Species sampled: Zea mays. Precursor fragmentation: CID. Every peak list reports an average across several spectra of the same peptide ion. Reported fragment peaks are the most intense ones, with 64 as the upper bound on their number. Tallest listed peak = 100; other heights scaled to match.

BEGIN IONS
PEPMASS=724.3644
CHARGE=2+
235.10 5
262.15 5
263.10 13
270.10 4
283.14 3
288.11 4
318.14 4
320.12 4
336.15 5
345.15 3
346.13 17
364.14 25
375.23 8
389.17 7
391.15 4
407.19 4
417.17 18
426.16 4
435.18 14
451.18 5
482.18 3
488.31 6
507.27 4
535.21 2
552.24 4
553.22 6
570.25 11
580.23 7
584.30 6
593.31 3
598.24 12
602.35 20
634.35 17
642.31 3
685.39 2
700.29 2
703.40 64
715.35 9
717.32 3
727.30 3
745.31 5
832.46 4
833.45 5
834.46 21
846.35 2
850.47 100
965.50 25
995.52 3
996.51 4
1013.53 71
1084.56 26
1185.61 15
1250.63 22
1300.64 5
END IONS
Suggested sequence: FDTAYFTNLLSR, probability 99%
PTMs: none; Chemical formula: C67H98N16O20; Monoisotopic mass: 1446.7143 Da; Bond coverage: 10 of 11; Residues whose order the peaks leave open: S11-R12
Peak labels:
262.15,y2
375.23,y3
488.31,y4
602.35,y5
703.40,y6
850.47,y7
1013.53,y8
507.27,y8++
1084.56,y9
1185.61,y10
593.31,y10++
1300.64,y11
263.10,b2
364.14,b3
435.18,b4
598.24,b5
745.31,b6
846.35,b7
685.39,y6-H2O
832.46,y7-H2O
833.45,y7-NH3
995.52,y8-H2O
584.30,y10-H2O++
346.13,b3-H2O
417.17,b4-H2O
580.23,b5-H2O
727.30,b6-H2O
235.10,a2
336.15,a3
407.19,a4
570.25,a5
717.32,a6
715.35,precursor-H2O++
270.10,internal DTA-H2O
288.11,internal DTA
451.18,internal DTAY